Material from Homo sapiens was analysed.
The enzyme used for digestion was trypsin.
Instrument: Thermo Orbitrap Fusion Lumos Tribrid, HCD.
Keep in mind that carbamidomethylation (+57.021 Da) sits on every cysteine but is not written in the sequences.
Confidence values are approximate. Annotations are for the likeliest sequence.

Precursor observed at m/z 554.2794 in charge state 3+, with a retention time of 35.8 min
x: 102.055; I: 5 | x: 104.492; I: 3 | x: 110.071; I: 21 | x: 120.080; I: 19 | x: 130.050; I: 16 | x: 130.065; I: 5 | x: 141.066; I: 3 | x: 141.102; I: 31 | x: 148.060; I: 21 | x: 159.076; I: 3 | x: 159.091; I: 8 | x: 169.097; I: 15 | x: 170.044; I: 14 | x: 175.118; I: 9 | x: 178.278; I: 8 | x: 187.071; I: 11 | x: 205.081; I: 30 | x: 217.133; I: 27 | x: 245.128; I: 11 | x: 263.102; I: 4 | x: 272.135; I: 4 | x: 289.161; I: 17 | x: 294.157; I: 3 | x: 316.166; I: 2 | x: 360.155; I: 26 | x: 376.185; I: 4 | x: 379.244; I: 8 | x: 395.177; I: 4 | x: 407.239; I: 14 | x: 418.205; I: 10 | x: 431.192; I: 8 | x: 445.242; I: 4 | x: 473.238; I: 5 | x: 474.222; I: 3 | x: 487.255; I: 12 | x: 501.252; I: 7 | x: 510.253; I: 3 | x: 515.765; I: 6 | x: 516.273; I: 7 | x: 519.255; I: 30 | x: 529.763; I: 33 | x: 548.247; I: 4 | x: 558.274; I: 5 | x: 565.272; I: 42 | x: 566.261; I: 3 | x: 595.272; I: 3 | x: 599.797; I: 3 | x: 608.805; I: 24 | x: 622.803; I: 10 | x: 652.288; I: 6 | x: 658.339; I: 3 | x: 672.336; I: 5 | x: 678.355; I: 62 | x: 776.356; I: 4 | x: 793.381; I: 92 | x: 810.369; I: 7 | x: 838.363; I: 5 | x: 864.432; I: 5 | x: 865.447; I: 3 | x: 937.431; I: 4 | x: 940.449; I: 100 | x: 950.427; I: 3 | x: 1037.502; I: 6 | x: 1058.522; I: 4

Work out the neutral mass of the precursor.
Neutral mass: 1659.816 Da; formula: (m/z − 1.00728) × 3.

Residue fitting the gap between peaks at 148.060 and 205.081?
The residue matching the gap of 57.021 is glycine (G), residue mass 57.021.

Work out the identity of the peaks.
y_1 148.060
y_2 205.081
b_4 407.239
b_8 864.432
b_9^2 501.252
b_10 1058.522
b_10^2 529.763
b_11^2 622.803
b_12^2 672.336
y_1-H2O 130.050
y_2-H2O 187.071
a_4 379.244
GVH internal 294.157
PLSCHG internal 652.288
imm(E) 102.055
imm(H) 110.071
imm(W) 159.091

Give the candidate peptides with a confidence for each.
* LGVHPLSCHGWVLGE - very high

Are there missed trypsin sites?
Count: 0.

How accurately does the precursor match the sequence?
Expected m/z 554.2803; deviation -1.7 ppm.

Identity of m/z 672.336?
m/z 672.336 represents b_12^2, namely the first 12 residues (LGVHPLSCHGWV), charge 2+.

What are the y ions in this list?
y1 and y2.